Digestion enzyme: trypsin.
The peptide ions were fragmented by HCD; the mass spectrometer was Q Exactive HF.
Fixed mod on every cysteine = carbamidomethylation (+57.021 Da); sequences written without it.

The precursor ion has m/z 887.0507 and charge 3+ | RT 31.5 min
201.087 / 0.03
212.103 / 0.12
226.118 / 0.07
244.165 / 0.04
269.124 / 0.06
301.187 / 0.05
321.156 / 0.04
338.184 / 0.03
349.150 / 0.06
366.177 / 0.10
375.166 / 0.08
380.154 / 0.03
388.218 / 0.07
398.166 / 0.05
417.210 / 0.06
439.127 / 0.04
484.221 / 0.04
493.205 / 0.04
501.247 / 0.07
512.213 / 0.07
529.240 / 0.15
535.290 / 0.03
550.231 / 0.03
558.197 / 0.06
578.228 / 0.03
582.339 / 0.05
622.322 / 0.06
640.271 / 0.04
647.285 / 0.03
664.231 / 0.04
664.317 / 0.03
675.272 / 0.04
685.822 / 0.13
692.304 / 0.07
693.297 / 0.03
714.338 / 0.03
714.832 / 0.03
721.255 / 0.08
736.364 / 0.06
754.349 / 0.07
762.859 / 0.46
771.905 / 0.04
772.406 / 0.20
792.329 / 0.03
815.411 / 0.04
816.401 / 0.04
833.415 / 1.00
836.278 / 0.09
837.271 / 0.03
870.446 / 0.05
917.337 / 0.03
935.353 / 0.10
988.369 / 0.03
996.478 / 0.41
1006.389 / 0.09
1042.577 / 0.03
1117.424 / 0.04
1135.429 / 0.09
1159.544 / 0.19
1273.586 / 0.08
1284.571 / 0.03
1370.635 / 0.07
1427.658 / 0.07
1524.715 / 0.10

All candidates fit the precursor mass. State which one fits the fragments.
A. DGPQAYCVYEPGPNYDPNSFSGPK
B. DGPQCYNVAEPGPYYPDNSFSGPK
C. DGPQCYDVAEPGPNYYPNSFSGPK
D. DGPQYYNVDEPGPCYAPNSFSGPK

(C)

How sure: near certain
Fragment matches: 201.09 [internal AE] | 212.10 [internal PN] | 226.12 [internal PQ] | 244.17 [y2] | 269.12 [internal GPN] | 301.19 [y3] | 349.15 [internal NSF] | 366.18 [internal PGPN] | 375.17 [internal PNY] | 380.15 [b4-H2O] | 388.22 [y4] | 398.17 [b4] | 417.21 [y8(2+)] | 439.13 [internal CYD] | 529.24 [internal PGPNY] | 535.29 [y5] | 558.20 [b5] | 622.32 [y6] | 685.82 [y12(2+)] | 692.30 [internal PGPNYY] | 714.34 [y13(2+)] | 721.26 [b6] | 736.36 [y7] | 754.35 [y14-NH3(2+)] | 762.86 [y14(2+)] | 815.41 [y8-H2O] | 833.42 [y8] | 836.28 [b7] | 917.34 [b8-H2O] | 935.35 [b8] | 996.48 [y9] | 1006.39 [b9] | 1117.42 [b10-H2O] | 1135.43 [b10] | 1159.54 [y10] | 1273.59 [y11] | 1370.64 [y12] | 1427.66 [y13] | 1524.72 [y14]